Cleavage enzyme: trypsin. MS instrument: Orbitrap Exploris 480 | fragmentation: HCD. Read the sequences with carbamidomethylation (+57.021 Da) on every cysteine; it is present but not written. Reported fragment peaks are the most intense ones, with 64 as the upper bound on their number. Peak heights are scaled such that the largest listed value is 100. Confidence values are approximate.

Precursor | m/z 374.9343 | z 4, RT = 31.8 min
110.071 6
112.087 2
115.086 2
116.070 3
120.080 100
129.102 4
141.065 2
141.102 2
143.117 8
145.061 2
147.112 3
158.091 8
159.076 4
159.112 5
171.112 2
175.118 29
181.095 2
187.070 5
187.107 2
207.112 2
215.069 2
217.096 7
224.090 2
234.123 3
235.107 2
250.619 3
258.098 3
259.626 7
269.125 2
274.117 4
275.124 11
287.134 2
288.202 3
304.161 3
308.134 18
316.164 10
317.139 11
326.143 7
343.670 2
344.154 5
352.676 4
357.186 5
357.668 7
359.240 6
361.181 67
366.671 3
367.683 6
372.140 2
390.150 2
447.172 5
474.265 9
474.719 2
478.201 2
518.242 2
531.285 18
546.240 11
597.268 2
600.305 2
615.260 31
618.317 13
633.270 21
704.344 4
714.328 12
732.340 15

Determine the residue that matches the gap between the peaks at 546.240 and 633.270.
Subtraction gives 87.030, which matches the residue mass of serine (S) (87.032).

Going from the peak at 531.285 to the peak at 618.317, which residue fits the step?
The interval measures 87.032 and matches serine (S), residue mass 87.032.

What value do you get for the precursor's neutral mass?
1495.708 Da = 4 × (m/z − 1.00728).

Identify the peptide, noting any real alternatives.
HHDGVSVFSGIGER
Reliability: 0.99

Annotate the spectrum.
175.118 -> y1 +R | 304.161 -> y2 +E | 361.181 -> y3 +G | 181.095 -> y3^2+ | 474.265 -> y4 +I | 531.285 -> y5 +G | 618.317 -> y6 +S | 275.124 -> b2 +HH | 390.150 -> b3 +D | 447.172 -> b4 +G | 224.090 -> b4^2+ | 546.240 -> b5 +V | 633.270 -> b6 +S | 317.139 -> b6^2+ | 732.340 -> b7 +V | 366.671 -> b7^2+ | 158.091 -> y1-NH3 | 287.134 -> y2-NH3 | 344.154 -> y3-NH3 | 600.305 -> y6-H2O | 372.140 -> b3-H2O | 615.260 -> b6-H2O | 308.134 -> b6-H2O^2+ | 714.328 -> b7-H2O | 357.668 -> b7-H2O^2+ | 474.719 -> b9-H2O^2+ | 518.242 -> a5 | 704.344 -> a7 | 143.117 -> internal GI-CO | 145.061 -> internal SG | 159.076 -> internal GE-CO | 159.112 -> internal VS-CO | 171.112 -> internal GI | 187.070 -> internal GE | 187.107 -> internal VS | 207.112 -> internal FS-CO | 217.096 -> internal FS-H2O | 235.107 -> internal FS | 110.071 -> imm. H | 112.087 -> imm. R-NH3 | 120.080 -> imm. F

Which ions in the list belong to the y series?
y1, y2, y3, y4, y5 and y6.

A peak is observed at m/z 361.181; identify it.
The peak at m/z 361.181 is y3: the last 3 residues (GER), charge 1+.

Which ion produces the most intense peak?
You are looking at imm. F at m/z 120.080, which corresponds to the immonium ion of phenylalanine.

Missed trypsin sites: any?
There are none.